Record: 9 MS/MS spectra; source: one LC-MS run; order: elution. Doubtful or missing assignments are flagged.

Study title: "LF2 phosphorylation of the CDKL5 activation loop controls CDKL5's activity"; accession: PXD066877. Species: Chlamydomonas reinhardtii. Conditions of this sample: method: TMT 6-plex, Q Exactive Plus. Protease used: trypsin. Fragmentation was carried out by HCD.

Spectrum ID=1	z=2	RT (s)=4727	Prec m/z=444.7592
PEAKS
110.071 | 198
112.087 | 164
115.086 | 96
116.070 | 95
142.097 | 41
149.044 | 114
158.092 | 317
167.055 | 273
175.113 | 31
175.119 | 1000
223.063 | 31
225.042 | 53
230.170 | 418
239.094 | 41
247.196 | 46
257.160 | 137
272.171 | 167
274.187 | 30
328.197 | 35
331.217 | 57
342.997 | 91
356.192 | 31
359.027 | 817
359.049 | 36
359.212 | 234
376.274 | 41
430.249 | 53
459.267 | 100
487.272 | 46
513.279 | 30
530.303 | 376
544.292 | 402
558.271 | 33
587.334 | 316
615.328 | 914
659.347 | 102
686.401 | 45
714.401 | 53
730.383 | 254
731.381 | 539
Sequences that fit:
* (+229.16)-EAGGAVR (prob. 85%)
* anything else (prob. 15%)
Formula: C34[13C]4H66N11[15N]O12
Assignments:
- y1, 175.119
- y2, 274.187
- y5, 459.267
- y6, 530.303
- b1, 359.212
- b2, 430.249
- b3, 487.272
- b4, 544.292
- b5, 615.328
- b6, 714.401
- y1-NH3, 158.092
- y2-NH3, 257.160
- y3-NH3, 328.197
- y6-NH3, 513.279
- a1, 331.217
- a5, 587.334
- a6, 686.401
- immonium R-NH3, 112.087
- tag ion, 230.170

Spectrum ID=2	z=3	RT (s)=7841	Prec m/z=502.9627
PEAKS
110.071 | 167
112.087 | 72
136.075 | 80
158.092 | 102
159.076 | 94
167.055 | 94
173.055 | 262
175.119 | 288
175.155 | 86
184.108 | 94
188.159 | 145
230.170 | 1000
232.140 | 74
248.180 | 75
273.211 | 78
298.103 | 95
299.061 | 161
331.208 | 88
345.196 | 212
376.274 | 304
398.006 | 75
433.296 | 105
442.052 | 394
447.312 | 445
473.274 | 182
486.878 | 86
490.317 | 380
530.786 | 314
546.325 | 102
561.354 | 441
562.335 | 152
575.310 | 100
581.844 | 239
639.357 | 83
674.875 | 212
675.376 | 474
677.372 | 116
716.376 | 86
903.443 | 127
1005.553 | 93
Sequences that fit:
* (+229.16)-DAGK(+229.16)DDAK(+229.16) (prob. 95%)
Formula: C56[13C]12H114N13[15N]3O21
Source protein: Cilia- and flagella-associated protein 157 (CHLRE_08g358528v5, A0A2K3DG57)
Assignments:
- y1, 376.274
- y2, 447.312
- y3, 562.335
- y4, 677.372
- y6 2+, 546.325
- y7 2+, 581.844
- b1, 345.196
- b5 2+, 473.274
- b6 2+, 530.786
- tag ion, 230.170

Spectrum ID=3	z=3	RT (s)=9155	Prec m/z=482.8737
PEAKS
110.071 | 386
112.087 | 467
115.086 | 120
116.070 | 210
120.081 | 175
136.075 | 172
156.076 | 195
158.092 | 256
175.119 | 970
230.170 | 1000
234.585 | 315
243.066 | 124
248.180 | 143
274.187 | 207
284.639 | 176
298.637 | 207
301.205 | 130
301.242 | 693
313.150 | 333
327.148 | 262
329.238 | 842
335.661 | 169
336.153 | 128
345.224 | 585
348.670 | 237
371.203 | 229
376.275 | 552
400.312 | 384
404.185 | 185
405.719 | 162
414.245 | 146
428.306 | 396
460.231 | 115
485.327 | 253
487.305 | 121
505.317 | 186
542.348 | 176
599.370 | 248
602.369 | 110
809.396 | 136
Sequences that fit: unidentified

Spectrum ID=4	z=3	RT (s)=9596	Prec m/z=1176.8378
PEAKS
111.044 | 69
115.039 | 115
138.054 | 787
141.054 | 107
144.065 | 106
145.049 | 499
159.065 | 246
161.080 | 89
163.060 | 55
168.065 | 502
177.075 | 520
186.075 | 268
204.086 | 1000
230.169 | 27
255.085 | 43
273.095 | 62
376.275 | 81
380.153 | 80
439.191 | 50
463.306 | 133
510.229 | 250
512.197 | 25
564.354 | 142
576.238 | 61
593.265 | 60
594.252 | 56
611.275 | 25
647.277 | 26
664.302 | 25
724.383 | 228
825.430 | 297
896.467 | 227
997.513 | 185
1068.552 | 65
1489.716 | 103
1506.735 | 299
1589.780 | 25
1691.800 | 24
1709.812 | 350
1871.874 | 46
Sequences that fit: not identified

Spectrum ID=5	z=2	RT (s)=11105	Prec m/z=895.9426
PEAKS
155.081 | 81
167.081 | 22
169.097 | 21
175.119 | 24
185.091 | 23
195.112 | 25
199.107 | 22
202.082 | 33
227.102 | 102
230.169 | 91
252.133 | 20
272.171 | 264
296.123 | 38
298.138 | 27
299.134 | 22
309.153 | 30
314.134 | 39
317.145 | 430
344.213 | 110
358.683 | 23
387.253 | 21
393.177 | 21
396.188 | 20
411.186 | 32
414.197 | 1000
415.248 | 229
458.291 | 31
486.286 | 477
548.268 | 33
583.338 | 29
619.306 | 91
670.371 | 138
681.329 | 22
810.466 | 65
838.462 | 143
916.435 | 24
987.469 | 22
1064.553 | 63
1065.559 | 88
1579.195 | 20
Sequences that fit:
* (+229.16)-NAAPSPAPEPSEPPGGS (prob. 98%)
Formula: C74[13C]4H120N19[15N]O28
Source protein: Uncharacterized protein (CHLRE_14g618300v5, A0A2K3CXT5)
Assignments:
- y4, 317.145
- y5, 414.197
- b1, 344.213
- b2, 415.248
- b3, 486.286
- b4, 583.338
- b5, 670.371
- b7, 838.462
- b9, 1064.553
- y3-H2O, 202.082
- y4-H2O, 299.134
- y5-H2O, 396.188
- a2, 387.253
- a3, 458.291
- a7, 810.466
- int(PG), 155.081
- int(PS-H2O), 167.081
- int(AP), 169.097
- int(PS), 185.091
- int(PP), 195.112
- int(PE-CO), 199.107
- int(PE), 227.102
- int(PPG), 252.133
- int(EPS-H2O), 296.123
- int(APE), 298.138
- int(PPGG), 309.153
- int(EPS), 314.134
- int(PEPS), 411.186
- tag ion, 230.169

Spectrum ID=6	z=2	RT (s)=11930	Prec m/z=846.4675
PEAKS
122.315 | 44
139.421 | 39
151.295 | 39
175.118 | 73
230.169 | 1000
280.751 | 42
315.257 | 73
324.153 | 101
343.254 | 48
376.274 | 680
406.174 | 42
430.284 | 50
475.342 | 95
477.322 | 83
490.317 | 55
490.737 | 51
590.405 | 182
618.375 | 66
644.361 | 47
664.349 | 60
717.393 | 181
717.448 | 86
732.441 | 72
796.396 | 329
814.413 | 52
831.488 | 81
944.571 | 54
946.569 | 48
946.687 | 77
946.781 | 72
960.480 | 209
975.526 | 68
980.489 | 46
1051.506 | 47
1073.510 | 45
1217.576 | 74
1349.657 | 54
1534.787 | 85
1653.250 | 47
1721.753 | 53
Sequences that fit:
* (+229.16)-LSATDQDQEVK(+229.16) (prob. 70%)
* anything else (prob. 30%)
Assignments:
- y1, 376.274
- y2, 475.342
- y4, 732.441
- y6, 975.526
- y10, 1349.657
- b1, 343.254
- b2, 430.284
- b5, 717.393
- b7, 960.480
- b9, 1217.576
- a1, 315.257
- tag ion, 230.169

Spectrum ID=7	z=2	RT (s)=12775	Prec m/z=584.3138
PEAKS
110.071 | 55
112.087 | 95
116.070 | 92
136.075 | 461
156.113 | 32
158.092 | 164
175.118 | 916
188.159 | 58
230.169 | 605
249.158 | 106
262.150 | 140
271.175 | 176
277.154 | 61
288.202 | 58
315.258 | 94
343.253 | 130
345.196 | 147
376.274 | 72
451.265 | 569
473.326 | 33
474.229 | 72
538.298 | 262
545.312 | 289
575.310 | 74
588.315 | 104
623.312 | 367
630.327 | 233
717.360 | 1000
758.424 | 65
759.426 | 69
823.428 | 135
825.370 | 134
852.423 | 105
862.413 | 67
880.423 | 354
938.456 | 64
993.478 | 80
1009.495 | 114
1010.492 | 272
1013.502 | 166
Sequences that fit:
* (+229.16)-LSDGDYIR (prob. 75%)
* anything else (prob. 25%)
Assignments:
- y1, 175.118
- y2, 288.202
- y3, 451.265
- y5, 623.312
- y7, 825.370
- b1, 343.253
- b3, 545.312
- b5, 717.360
- b6, 880.423
- y1-NH3, 158.092
- y2-NH3, 271.175
- b6-H2O, 862.413
- a1, 315.258
- a6, 852.423
- precursor-H2O 2+, 575.310
- int(YI-CO), 249.158
- int(YI), 277.154
- immonium R-NH3, 112.087
- immonium Y, 136.075
- tag ion, 230.169

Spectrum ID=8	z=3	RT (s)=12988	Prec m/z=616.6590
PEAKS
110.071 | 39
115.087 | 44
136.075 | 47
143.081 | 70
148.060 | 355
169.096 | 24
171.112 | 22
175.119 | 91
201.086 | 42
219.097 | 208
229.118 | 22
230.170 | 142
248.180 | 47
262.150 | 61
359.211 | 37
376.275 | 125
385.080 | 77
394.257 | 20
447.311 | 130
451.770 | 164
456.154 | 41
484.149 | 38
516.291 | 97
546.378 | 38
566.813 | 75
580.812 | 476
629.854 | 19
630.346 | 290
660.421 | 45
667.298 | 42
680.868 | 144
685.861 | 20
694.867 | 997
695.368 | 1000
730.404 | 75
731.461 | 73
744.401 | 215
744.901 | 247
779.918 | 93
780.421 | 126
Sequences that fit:
* (+229.16)-EAK(+229.16)DEEVEVAAAE (prob. 99%)
Formula: C73[13C]8H132N16[15N]2O30
Source protein: Protein kinase domain-containing protein (CHLRE_03g164250v5, A0A2K3DWM0)
Assignments:
- y1, 148.060
- y2, 219.097
- b1, 359.211
- b3 2+, 394.257
- b4 2+, 451.770
- b5 2+, 516.291
- b6 2+, 580.812
- b7 2+, 630.346
- b8 2+, 694.867
- b9 2+, 744.401
- b10 2+, 779.918
- y2-H2O, 201.086
- b8-H2O 2+, 685.861
- int(AA-CO), 115.087
- int(AA), 143.081
- int(VA), 171.112
- int(EV), 229.118
- tag ion, 230.170
- b8 2+ isotope, 695.368
- b9 2+ isotope, 744.901
- b10 2+ isotope, 780.421

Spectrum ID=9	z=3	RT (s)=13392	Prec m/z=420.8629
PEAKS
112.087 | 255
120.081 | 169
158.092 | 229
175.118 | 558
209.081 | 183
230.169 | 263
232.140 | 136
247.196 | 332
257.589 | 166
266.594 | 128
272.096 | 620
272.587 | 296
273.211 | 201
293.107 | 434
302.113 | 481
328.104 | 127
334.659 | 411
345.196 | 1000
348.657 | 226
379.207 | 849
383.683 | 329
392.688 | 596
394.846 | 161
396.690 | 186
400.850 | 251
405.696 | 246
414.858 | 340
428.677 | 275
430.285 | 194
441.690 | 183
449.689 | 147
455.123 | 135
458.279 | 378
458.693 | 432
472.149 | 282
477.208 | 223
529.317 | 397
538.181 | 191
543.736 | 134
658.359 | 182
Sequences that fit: no reliable match